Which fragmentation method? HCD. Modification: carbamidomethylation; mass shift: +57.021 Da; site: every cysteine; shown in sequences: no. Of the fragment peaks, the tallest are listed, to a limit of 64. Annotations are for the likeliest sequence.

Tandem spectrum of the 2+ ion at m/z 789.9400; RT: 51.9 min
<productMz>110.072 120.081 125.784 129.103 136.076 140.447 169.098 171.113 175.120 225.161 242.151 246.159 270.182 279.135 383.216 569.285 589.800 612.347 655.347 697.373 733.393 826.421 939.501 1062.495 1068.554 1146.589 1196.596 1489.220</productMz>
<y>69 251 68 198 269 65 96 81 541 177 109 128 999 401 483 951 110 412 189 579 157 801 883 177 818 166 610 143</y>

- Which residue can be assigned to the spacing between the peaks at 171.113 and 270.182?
  The match is valine (V): gap 99.069, residue mass 99.068.

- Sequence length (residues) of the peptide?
  14 residues in total.

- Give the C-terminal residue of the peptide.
  Arginine, symbol R.

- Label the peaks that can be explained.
  175.12	y1+
383.22	y3+
569.29	y5+
697.37	y6+
826.42	y7+
939.50	y8+
1068.55	y9+
1196.60	y10+
655.35	y11++
733.39	y13++
171.11	b2+
270.18	b3+
589.80	y10-H2O++
242.15	int IQ
110.07	imm(H)

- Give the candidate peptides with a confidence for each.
  LGVIQELEKGEAHR
How sure: 0.99

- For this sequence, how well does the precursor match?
  The theoretical m/z is 789.9336, which gives an error of +8.2 ppm.

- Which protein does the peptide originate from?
  Inhibitory synaptic factor 2A (INSYN2A, Q6ZSG2), residues 380 to 393.

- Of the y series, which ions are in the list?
  y1, y3, y5, y6, y7, y8, y9, y10, y11 and y13.

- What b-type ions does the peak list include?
  b2 and b3.